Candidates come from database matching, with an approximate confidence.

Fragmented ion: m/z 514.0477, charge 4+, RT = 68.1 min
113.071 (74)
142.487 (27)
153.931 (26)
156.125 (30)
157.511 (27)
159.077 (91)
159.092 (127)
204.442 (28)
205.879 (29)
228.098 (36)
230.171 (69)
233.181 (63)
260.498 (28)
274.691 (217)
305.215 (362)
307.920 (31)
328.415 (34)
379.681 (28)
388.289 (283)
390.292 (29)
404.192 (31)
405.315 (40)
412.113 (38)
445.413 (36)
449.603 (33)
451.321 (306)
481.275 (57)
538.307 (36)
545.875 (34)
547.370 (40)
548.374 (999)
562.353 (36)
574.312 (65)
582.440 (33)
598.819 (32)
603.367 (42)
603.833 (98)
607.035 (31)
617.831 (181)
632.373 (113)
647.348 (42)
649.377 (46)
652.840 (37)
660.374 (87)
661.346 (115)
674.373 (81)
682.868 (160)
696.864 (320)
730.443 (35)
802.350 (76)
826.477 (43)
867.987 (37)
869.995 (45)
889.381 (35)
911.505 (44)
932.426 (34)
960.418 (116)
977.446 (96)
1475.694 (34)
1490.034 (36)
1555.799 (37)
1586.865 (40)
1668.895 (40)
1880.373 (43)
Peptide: ASSWNREEK[TMTpro]IPK[TMTpro] [near certain]
PTMs: a TMTpro tag on K9 and a TMTpro tag on K12
Elemental formula: C79[13C]14H151N21[15N]4O26
Error: +0.2 ppm
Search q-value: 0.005
Neutral mass: 2052.162 Da
Residues whose order the peaks leave open: A1-S2, W4-E8
Interpreted peaks:
113.071 (74) <?>
142.487 (27) <?>
153.931 (26) <?>
156.125 (30) <?>
157.511 (27) <?>
159.077 (91) <b(2)>
159.092 (127) <imm(W)>
204.442 (28) <?>
205.879 (29) <?>
228.098 (36) <b(3)-H2O>
230.171 (69) <?>
233.181 (63) <?>
260.498 (28) <?>
274.691 (217) <y(2)++>
305.215 (362) <cleaved tag>
307.920 (31) <?>
328.415 (34) <?>
379.681 (28) <?>
388.289 (283) <?>
390.292 (29) <?>
404.192 (31) <?>
405.315 (40) <?>
412.113 (38) <?>
445.413 (36) <?>
449.603 (33) <?>
451.321 (306) <y(1)>
481.275 (57) <?>
538.307 (36) <?>
545.875 (34) <?>
547.370 (40) <?>
548.374 (999) <y(2)>
562.353 (36) <int EK[TMTpro]>
574.312 (65) <?>
582.440 (33) <?>
598.819 (32) <?>
603.367 (42) <y(9)+++>
603.833 (98) <?>
607.035 (31) <?>
617.831 (181) <?>
632.373 (113) <y(10)+++>
647.348 (42) <?>
649.377 (46) <?>
652.840 (37) <?>
660.374 (87) <?>
661.346 (115) <?>
674.373 (81) <?>
682.868 (160) <?>
696.864 (320) <b(9)++>
730.443 (35) <?>
802.350 (76) <?>
826.477 (43) <?>
867.987 (37) <?>
869.995 (45) <?>
889.381 (35) <?>
911.505 (44) <?>
932.426 (34) <a(8)>
960.418 (116) <b(8)>
977.446 (96) <?>
1475.694 (34) <?>
1490.034 (36) <?>
1555.799 (37) <?>
1586.865 (40) <?>
1668.895 (40) <?>
1880.373 (43) <?>

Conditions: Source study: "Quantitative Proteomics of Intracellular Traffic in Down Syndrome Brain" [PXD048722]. The analysed material came from Mus musculus. Experimental condition: strain: Ts65Dn x B6C3F1 offspring; material: cerebral cortex synaptic fraction; extract: Triton-insoluble synaptic fraction. Enzyme used for proteolysis: trypsin. The measurements were made on Orbitrap Fusion.